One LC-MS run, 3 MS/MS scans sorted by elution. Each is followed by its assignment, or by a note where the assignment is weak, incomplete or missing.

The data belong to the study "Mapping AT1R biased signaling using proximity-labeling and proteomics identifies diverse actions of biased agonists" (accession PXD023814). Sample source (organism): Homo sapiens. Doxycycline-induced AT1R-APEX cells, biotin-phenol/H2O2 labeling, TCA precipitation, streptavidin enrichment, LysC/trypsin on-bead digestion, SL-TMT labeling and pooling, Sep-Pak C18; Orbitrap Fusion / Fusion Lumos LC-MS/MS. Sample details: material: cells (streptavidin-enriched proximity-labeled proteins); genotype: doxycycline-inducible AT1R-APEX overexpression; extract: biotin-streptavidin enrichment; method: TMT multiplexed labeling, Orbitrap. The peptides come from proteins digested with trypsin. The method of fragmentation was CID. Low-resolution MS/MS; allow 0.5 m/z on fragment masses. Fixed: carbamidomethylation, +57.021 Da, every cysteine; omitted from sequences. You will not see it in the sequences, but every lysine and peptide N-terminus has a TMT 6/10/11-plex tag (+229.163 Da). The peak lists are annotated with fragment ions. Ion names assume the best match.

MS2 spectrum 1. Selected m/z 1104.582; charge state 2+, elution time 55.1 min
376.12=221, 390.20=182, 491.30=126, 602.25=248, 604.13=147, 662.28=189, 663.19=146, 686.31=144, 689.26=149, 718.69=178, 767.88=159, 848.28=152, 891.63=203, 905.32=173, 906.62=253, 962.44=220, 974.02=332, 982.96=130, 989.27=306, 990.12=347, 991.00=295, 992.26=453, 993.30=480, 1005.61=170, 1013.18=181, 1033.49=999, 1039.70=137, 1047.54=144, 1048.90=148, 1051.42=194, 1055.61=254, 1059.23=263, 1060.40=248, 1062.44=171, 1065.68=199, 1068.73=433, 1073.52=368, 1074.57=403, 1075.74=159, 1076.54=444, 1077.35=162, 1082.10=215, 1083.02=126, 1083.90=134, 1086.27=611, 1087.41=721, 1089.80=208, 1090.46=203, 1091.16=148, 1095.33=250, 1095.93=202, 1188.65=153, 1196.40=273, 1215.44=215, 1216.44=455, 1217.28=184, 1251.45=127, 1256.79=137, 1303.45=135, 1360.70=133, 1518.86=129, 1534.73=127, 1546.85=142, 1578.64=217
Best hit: unidentified

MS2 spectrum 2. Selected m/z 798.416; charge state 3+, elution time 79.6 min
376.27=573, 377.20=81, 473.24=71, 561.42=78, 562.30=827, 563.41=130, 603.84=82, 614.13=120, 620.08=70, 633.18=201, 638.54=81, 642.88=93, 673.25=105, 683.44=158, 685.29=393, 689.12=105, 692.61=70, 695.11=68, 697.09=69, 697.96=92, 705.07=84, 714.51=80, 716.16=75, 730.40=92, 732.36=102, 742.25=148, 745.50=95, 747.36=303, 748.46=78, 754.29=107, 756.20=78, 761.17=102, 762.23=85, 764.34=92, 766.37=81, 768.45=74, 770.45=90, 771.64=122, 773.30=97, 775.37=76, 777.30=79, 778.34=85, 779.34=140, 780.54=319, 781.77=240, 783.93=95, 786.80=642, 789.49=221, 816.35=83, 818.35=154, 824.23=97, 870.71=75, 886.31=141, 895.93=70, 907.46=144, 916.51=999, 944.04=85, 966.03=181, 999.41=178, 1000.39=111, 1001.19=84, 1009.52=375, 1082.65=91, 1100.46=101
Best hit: not identified

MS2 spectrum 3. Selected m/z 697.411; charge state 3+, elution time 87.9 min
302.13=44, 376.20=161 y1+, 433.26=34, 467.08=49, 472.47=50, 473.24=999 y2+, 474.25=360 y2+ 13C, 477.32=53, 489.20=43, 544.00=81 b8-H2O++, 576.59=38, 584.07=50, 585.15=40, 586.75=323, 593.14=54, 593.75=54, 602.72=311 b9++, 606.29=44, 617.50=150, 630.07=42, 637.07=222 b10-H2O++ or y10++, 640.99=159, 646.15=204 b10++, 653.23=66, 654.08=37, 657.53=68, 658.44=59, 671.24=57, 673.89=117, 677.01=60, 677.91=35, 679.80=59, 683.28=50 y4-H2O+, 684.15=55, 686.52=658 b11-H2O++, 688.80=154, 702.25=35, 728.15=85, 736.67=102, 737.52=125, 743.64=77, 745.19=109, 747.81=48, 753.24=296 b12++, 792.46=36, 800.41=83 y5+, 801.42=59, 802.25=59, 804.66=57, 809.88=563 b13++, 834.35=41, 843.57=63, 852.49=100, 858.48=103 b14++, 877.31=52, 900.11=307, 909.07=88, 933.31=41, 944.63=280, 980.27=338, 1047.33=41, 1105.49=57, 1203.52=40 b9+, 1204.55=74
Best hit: VFLLDGTEVSVDLPK
Confidence: weak